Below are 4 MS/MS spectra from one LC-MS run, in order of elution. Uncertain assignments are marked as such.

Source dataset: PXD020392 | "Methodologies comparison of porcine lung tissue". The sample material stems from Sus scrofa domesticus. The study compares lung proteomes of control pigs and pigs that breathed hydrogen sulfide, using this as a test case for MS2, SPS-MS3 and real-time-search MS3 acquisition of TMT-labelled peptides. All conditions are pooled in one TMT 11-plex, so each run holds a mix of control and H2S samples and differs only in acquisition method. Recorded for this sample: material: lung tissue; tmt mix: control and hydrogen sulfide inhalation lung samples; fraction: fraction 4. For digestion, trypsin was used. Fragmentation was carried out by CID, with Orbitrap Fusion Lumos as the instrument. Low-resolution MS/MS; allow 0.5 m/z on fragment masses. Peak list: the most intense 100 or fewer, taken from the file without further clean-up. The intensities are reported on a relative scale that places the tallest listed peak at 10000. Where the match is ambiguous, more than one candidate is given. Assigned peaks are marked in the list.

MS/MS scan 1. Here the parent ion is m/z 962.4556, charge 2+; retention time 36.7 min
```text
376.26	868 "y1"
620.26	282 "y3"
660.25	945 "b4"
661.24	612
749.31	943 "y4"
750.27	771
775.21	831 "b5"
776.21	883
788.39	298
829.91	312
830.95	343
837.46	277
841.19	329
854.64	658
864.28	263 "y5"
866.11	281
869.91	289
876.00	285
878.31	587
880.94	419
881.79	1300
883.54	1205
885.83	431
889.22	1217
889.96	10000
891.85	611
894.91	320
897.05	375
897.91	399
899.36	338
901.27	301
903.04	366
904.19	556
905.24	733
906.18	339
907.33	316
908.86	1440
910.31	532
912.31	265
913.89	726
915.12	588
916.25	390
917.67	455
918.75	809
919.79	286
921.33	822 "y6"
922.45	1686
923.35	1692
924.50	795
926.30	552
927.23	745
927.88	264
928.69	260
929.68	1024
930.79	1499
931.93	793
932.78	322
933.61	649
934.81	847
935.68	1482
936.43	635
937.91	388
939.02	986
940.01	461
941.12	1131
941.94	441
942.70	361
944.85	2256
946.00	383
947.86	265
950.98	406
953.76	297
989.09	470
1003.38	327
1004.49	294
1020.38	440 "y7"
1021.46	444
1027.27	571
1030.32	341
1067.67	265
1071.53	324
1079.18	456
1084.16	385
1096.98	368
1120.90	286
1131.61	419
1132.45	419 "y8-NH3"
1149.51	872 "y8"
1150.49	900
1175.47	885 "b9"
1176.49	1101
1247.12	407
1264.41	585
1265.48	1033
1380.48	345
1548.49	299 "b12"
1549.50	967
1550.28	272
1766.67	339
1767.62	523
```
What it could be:
* [+229.1629]-SVEDDEVGDEEDK[+229.1629] - good

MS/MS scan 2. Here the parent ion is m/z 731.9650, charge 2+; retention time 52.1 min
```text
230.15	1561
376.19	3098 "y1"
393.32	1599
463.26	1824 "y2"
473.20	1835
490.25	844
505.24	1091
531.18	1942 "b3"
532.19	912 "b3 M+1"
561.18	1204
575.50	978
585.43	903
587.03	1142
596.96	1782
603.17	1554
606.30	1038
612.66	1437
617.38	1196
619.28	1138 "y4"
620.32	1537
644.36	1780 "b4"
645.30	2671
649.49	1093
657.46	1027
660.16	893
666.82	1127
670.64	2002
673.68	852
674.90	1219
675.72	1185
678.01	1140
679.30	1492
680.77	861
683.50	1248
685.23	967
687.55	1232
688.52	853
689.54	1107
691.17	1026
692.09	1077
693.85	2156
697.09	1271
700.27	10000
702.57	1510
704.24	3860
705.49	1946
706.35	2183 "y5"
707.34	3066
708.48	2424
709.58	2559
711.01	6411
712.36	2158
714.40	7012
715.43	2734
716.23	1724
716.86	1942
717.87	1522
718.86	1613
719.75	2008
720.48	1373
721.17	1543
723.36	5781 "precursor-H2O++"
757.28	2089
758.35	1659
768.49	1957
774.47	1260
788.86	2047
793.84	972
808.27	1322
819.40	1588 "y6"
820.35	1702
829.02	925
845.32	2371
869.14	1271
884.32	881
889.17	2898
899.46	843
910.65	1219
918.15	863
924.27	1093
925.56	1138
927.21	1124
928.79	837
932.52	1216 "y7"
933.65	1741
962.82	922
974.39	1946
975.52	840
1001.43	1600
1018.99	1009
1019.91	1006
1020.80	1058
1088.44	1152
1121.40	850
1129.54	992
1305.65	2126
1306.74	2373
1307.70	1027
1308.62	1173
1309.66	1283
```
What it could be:
* [+229.1629]-STIIISGVSK[+229.1629] - tentative
* [+229.1629]-STLIISGVSK[+229.1629] - tentative
The sequence fits with Ile and with Leu.

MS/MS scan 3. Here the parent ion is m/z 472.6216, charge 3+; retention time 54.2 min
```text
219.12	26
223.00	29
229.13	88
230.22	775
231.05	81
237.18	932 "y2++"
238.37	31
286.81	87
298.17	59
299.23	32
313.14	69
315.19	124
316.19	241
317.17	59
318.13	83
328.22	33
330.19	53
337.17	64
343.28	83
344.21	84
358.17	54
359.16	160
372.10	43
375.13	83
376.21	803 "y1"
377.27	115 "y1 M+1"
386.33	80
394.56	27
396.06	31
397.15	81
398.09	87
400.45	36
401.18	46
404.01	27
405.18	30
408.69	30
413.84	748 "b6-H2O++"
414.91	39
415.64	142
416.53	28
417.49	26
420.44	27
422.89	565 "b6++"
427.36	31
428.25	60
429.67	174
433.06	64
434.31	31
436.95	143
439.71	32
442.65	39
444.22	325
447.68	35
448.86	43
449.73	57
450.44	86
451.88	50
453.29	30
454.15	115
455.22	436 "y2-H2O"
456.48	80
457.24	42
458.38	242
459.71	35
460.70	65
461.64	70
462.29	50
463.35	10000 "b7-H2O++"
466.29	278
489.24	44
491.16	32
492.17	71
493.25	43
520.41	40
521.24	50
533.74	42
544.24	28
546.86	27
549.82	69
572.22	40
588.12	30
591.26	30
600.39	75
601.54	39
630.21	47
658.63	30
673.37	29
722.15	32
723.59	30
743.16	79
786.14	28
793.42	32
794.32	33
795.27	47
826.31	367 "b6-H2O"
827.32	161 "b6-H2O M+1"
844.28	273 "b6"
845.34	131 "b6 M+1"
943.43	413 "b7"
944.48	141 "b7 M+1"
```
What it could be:
* [+229.1629]-GDIDITVPK[+229.1629] - good

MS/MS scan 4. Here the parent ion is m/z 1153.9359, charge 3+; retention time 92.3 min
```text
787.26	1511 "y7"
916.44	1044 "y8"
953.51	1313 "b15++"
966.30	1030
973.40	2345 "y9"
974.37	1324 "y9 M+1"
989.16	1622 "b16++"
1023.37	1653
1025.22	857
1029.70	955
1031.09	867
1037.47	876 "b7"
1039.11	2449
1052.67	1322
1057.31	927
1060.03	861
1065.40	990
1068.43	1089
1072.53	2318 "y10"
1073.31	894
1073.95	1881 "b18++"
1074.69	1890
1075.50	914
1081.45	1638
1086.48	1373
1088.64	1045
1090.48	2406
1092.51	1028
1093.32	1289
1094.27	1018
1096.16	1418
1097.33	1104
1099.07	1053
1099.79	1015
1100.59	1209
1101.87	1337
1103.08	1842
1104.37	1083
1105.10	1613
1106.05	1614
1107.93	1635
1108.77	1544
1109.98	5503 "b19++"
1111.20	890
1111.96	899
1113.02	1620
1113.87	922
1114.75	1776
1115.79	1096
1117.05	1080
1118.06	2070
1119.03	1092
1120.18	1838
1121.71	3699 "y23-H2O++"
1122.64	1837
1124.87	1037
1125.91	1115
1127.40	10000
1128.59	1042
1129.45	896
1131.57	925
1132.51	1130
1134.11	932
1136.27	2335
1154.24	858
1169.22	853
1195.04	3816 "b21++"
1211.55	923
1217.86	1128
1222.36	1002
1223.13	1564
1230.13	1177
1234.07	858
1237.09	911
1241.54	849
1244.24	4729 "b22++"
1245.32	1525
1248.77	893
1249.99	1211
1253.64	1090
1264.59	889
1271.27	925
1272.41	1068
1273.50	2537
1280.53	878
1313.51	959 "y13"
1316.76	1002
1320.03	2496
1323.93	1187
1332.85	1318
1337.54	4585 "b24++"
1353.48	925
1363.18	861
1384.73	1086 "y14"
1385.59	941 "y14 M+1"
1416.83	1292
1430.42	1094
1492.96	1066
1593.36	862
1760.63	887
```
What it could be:
* [+229.1629]-ILTVEDHYYEGGLGEAVAAAVVGEPDVTVTR - good